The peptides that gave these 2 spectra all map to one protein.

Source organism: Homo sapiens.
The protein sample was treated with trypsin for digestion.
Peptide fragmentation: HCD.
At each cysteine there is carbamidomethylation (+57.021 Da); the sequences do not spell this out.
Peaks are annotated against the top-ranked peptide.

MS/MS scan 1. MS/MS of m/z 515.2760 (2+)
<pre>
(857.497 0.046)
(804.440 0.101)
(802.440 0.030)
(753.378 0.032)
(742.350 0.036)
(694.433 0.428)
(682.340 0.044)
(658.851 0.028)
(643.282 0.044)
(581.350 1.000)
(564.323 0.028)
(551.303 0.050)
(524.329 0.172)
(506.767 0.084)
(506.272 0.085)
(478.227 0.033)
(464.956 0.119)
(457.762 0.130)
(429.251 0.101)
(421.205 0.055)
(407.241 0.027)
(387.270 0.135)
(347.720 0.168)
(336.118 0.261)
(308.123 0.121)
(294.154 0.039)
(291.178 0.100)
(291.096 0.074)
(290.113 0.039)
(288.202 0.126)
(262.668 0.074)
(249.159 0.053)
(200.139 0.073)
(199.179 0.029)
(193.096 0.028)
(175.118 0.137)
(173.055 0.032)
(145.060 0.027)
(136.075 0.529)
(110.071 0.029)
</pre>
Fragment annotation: y1+ +R 175.118; y2+ +I 288.202; y3+ +V 387.270; y4+ +H 524.329; y4++ 262.668; y5+ +G 581.350; y5++ 291.178; y6+ +L 694.433; y6++ 347.720; y7+ +Y 857.497; y7++ 429.251; y8++ +G 457.762; b2+ +N[+0.9840]G 173.055; b3+ +Y 336.118; b6+ +LGH 643.282; b7+ +V 742.350; y5-NH3+ 564.323; a2+ 145.060; a3+ 308.123; prec-H2O++ 506.272; prec-NH3++ 506.767; int(GHV) 294.154; int(LGHV) 407.241; imm. H 110.071; imm. Y 136.075
Top hit: N[+0.9840]GYLGHVIR 0.99

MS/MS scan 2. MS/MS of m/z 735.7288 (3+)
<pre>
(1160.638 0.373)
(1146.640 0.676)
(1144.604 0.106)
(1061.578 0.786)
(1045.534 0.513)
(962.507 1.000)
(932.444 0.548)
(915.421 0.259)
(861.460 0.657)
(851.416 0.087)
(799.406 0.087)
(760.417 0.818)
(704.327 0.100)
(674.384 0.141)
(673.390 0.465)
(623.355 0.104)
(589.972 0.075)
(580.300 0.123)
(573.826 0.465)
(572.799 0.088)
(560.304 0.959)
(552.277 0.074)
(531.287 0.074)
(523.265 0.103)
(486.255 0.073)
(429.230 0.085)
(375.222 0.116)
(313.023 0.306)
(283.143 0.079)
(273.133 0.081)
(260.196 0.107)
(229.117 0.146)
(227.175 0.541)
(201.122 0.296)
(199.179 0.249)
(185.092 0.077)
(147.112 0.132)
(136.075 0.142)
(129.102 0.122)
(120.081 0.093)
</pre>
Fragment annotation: y1+ +K 147.112; y2+ +L 260.196; y3+ +D 375.222; y5+ +GQ 560.304; y6+ +I 673.390; y7+ +S 760.417; y8+ +T 861.460; y9+ +T 962.507; y10+ +V 1061.578; y10++ 531.287; y11+ +V 1160.638; b2+ +LD 229.117; b4+ +IS 429.230; b9+ 932.444; b10+ +I 1045.534; b11+ +V 1144.604; y1-H2O+ 129.102; y4-NH3+ 486.255; b9-NH3+ 915.421; a2+ 201.122; imm. F 120.081
Top hit: LDISFNGGQIVVTTSIGQDLK 0.99

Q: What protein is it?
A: Protein sel-1 homolog 3 (SEL1L3, Q68CR1).

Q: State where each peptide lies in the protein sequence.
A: LDISFNGGQIVVTTSIGQDLK (358-378), NGYLGHVIR (871-879).

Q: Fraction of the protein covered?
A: Coverage by residue: 30 of 1132 (3%).